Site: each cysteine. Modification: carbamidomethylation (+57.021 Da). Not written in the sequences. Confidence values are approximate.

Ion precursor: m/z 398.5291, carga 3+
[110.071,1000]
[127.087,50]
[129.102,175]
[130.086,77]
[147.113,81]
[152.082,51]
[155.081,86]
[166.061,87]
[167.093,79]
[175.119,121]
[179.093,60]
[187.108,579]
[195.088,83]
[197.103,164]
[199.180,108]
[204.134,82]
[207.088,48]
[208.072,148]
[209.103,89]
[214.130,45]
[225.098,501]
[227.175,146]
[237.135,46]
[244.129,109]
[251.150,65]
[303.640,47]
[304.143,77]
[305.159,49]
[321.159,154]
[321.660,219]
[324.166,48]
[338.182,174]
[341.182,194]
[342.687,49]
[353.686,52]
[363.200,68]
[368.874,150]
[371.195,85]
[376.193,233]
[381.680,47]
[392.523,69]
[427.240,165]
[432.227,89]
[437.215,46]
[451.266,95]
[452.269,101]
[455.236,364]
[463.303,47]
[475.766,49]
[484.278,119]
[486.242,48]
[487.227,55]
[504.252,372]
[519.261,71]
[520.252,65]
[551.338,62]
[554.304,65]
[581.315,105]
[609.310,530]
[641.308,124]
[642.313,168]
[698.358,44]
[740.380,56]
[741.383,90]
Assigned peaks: 147.113 y1+ +K, 204.134 y2+ +G, 432.227 y4+ +PM, 519.261 y5+ +S, 209.103 b2+ +HA, 437.215 b4+ +EV, 381.680 b7++ +THS, 129.102 y1-H2O+, 130.086 y1-NH3+, 187.108 y2-NH3+, 520.252 b5-H2O+, 392.523 precursor-H2O+++, 338.182 int VTH, 110.071 immonium H
ID: HAEVTHSPMGK, 0.99
Formula: C50H80N16O16S | Precursor error: -0.4 ppm | Explained intensity: 30% | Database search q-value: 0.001 | Protein match: GMP synthase [glutamine-hydrolyzing] (A0A0F7SW37) | Position in protein: 186-196 | Organism: Phaffia rhodozyma | Neutral mass: 1192.565 Da | Order not shown by the fragments: H1-A2, E3-V4, T5-H6, P8-M9

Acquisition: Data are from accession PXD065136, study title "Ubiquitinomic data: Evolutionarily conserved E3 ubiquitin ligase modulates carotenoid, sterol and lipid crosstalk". Sample source (organism): Phaffia rhodozyma. The sample: strain: CBS 6938; material: cells; time: 12 h culture; extract: K-ε-GG ubiquitin remnant peptide enrichment. The protease used was trypsin. Spectra from Q Exactive HF-X, fragmentation method HCD.